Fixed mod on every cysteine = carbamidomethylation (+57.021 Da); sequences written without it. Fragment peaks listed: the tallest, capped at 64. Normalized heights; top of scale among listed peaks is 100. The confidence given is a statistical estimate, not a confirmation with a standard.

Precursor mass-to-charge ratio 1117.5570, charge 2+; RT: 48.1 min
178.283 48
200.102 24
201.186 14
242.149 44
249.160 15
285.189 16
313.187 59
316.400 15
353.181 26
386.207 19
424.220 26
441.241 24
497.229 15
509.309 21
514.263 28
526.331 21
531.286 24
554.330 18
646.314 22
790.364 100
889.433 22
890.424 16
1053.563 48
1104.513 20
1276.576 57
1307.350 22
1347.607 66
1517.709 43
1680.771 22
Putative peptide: AGLAQLYGIAGDTNVSGDQQQK, high
Chemical formula: C94H152N28O35 | Calculated monoisotopic mass: 2233.0975 Da | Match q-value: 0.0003 | Stretches of unproven order: A1-L3, G8-I9, G11-D12, T13-N14, S16-G17, Q19-K22
Annotation:
200.10 → internal AQ
242.15 → b3
285.19 → a4
313.19 → b4
386.21 → y3-NH3
424.22 → b5-NH3
441.24 → b5
514.26 → y4-NH3
526.33 → a6
531.29 → y4
554.33 → b6
646.31 → y5
790.36 → y7
889.43 → y8
1104.51 → y10
1276.58 → y12
1347.61 → y13
1517.71 → y15
1680.77 → y16

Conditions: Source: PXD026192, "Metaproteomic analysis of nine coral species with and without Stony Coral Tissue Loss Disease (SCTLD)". Sample conditions: organism: Dichocoenia stokesii; material: coral nubbin (tissue with skeleton). The sample was digested using trypsin. Analysis was carried out on Orbitrap Fusion Lumos.